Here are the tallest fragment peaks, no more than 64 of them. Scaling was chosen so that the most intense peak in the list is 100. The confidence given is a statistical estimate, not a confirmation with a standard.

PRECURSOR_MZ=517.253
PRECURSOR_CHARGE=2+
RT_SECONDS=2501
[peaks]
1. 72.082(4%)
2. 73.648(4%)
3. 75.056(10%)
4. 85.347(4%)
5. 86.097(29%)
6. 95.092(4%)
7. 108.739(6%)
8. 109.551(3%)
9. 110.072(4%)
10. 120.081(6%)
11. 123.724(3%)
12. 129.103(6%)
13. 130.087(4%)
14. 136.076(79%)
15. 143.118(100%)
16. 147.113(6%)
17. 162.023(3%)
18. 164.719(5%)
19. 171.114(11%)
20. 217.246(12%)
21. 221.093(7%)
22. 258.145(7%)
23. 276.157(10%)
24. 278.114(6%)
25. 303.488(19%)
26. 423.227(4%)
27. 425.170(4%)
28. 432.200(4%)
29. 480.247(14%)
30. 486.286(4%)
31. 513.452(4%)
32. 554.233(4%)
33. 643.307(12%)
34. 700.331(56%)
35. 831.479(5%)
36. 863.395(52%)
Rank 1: GIYGYGFEK, probability 0.99
Theoretical neutral mass: 1032.4916 Da | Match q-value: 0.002 | Neutral mass: 1032.491 Da | Order not shown by the fragments: G1-I2
Peak assignments: a(2) (143.12), imm Y (136.08), y(6) (700.33), y(7) (863.40), imm L/I (86.10), y(4) (480.25), y(5) (643.31), b(2) (171.11), y(2) (276.16), y(2)-18 (258.15), YG internal (221.09), y(1) (147.11), GYG internal (278.11), y(1)-18 (129.10), imm F (120.08), y(3) (423.23), y(7)^2 (432.20), y(1)-17 (130.09)

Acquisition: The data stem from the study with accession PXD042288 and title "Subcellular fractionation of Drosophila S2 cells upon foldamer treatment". The analysed material came from Drosophila melanogaster. The sample was digested using trypsin. Spectra were acquired by HCD fragmentation; the instrument was Q Exactive HF.